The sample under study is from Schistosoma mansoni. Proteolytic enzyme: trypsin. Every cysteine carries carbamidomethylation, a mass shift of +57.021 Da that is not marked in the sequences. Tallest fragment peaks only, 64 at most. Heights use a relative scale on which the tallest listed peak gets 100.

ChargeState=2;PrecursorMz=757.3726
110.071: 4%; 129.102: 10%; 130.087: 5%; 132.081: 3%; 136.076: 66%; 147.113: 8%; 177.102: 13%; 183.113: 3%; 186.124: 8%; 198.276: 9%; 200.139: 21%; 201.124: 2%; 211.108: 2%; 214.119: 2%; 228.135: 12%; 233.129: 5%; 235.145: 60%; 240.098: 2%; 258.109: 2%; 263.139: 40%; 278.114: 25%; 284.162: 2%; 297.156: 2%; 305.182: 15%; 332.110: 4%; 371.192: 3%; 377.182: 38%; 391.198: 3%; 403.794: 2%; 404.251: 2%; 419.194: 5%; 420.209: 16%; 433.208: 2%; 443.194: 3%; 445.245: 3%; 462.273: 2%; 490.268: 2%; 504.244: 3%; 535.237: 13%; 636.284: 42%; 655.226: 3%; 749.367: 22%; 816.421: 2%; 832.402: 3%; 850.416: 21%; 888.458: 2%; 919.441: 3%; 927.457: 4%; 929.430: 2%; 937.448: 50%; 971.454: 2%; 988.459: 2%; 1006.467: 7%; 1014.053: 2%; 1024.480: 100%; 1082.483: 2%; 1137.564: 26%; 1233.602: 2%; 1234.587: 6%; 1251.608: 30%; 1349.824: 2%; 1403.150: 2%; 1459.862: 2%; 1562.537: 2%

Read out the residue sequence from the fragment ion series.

The precursor at m/z 757.3726, charge 2+, has a neutral mass of 1512.731 Da.

With water plus a proton (19.018) as the starting point, the y ladder from the C-terminus reads:
y1 147.113: +128.095 = K
y3 305.182: +158.069 = tentatively A + S, or G + T, order unknown
y4 420.209: +115.027 = D
y5 535.237: +115.028 = D
y6 636.284: +101.047 = T
y7 749.367: +113.083 = L/I
y8 850.416: +101.049 = T
y9 937.448: +87.032 = S
y10 1024.480: +87.032 = S
y11 1137.564: +113.084 = L/I
y12 1251.608: +114.044 = N
Subtracting the last y ion from MH+: 262.13 = tentatively V + Y, order unknown

b series read N-terminus first; origin at a proton (1.007):
b2 263.139: +262.132 = tentatively V + Y, order unknown
b3 377.182: +114.043 = N
b4 490.268: +113.086 = L/I

Result: <262.132>NLSSTLTDD<158.069>K, incomplete where a mass is shown. L is written for L/I.

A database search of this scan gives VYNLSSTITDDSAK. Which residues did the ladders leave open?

VY accounts for the 262.132 gap (calc. 262.132).
SA accounts for the 158.069 gap (calc. 158.069).
Peptide mass: 1512.731 Da (calculated).

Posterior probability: 0.99
Ions assigned: 147.113 [y1+], 305.182 [y3+], 420.209 [y4+], 535.237 [y5+], 636.284 [y6+], 749.367 [y7+], 850.416 [y8+], 937.448 [y9+], 1024.480 [y10+], 1137.564 [y11+], 1251.608 [y12+], 263.139 [b2+], 377.182 [b3+], 490.268 [b4+], 129.102 [y1-H2O+], 130.087 [y1-NH3+], 200.139 [y2-H2O+], 201.124 [y2-NH3+], 832.402 [y8-H2O+], 919.441 [y9-H2O+], 1006.467 [y10-H2O+], 1233.602 [y12-H2O+], 1234.587 [y12-NH3+], 235.145 [a2+], 462.273 [a4+], 228.135 [internal NL], 278.114 [internal YN], 332.110 [internal TDD], 391.198 [internal YNL], 136.076 [imm(Y)]